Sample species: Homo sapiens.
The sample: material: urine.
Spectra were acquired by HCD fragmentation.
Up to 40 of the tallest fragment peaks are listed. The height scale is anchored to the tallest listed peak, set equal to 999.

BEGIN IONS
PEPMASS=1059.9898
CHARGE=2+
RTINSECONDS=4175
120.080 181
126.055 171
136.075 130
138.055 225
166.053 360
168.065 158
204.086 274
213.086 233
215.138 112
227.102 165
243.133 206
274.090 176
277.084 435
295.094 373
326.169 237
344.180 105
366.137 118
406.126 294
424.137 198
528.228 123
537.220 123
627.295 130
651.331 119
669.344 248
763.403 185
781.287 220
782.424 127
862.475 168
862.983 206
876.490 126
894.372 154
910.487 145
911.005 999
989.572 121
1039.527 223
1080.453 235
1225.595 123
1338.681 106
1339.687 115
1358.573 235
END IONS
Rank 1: ELTPEVLQEWLDELEEM(ox)
ID confidence: 0.99
Elemental formula: C93H143N19O35S
Calculated mass: 2117.9715 Da
Explained intensity: 53%
Bond coverage: 12 of 16
Source protein: Antithrombin-III (SERPINC1, P01008)
Location: 330-346
Matched peaks: 166.053 (y_1 +M(ox)), 295.094 (y_2 +E), 424.137 (y_3 +E), 537.220 (y_4 +L), 781.287 (y_6 +DE), 894.372 (y_7 +L), 1080.453 (y_8 +W), 243.133 (b_2 +EL), 344.180 (b_3 +T), 669.344 (b_6 +PEV), 782.424 (b_7 +L), 910.487 (b_8 +Q), 1039.527 (b_9 +E), 1225.595 (b_10 +W), 1338.681 (b_11 +L), 277.084 (y_2-H2O), 406.126 (y_3-H2O), 326.169 (b_3-H2O), 651.331 (b_6-H2O), 215.138 (a_2), 227.102 (internal PE), 1339.687 (b_11 iso1)